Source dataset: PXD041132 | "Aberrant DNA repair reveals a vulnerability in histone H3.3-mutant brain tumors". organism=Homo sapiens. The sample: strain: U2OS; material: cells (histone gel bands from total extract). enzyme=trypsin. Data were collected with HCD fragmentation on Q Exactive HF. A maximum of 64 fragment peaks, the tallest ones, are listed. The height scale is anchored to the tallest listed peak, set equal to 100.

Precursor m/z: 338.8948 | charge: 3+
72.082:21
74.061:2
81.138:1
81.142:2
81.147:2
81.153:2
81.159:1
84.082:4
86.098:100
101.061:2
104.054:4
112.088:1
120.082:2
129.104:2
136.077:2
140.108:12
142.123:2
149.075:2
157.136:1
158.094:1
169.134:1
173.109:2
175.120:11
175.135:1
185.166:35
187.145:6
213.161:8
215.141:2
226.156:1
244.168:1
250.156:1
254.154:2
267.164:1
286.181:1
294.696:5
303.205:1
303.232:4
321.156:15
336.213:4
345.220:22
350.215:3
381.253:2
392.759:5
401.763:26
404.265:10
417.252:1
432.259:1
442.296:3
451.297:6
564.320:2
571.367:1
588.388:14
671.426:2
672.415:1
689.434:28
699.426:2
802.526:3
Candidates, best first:
#1 IVLTK[+56.0262]TKR: 90%
Formula: C46H87N13O12 | Theoretical neutral mass: 1013.6597 Da | Precursor error: +2.8 ppm | Backbone bonds with an ion: 6 of 7 | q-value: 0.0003 | Taxon: Homo sapiens | Stretches of unproven order: T6-K7
Ion assignments: 72.082 is immonium V; 74.061 is immonium T; 84.082 is immonium K-NH3; 86.098 is immonium L/I; 112.088 is immonium R-NH3; 158.094 is y1-NH3; 175.120 is y1; 185.166 is a2; 187.145 is internal LT-CO; 213.161 is b2; 215.141 is internal LT; 286.181 is y4-NH3^2; 294.696 is y4^2; 336.213 is y5-H2O^2; 345.220 is y5^2; 392.759 is y6-H2O^2; 401.763 is y6^2; 404.265 is y3; 442.296 is y7-H2O^2; 451.297 is y7^2; 588.388 is y4; 671.426 is y5-H2O; 672.415 is y5-NH3; 689.434 is y5; 802.526 is y6